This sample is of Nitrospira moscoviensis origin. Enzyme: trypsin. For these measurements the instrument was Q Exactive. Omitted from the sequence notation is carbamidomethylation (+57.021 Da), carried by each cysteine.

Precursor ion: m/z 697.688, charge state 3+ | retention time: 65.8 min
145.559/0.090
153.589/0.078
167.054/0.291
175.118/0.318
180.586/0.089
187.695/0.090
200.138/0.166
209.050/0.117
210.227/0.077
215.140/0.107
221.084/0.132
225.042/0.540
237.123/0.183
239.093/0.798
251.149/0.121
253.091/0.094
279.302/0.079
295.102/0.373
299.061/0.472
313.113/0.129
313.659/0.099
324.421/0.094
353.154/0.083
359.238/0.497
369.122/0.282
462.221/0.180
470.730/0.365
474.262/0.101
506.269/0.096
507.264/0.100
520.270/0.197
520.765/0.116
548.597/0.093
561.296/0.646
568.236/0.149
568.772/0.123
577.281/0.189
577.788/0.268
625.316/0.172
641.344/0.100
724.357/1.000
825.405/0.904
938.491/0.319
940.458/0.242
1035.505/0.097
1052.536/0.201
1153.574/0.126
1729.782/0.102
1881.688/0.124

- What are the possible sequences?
  KMIDHLSDVNLTYSDLAR, almost certain

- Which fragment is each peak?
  {"175.12": "y1", "359.24": "y3", "474.26": "y4", "561.30": "y5", "724.36": "y6", "825.41": "y7", "938.49": "y8", "1052.54": "y9", "625.32": "b5", "940.46": "b8", "470.73": "b8++", "520.27": "b9++", "1153.57": "b10", "577.28": "b10++", "1035.51": "y9-NH3", "462.22": "b8-NH3++", "568.77": "b10-NH3++", "215.14": "internal LT", "251.15": "internal HL", "253.09": "internal DH", "577.79": "b10++ isotope"}

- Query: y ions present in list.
  y1, y3, y4, y5, y6, y7, y8 and y9.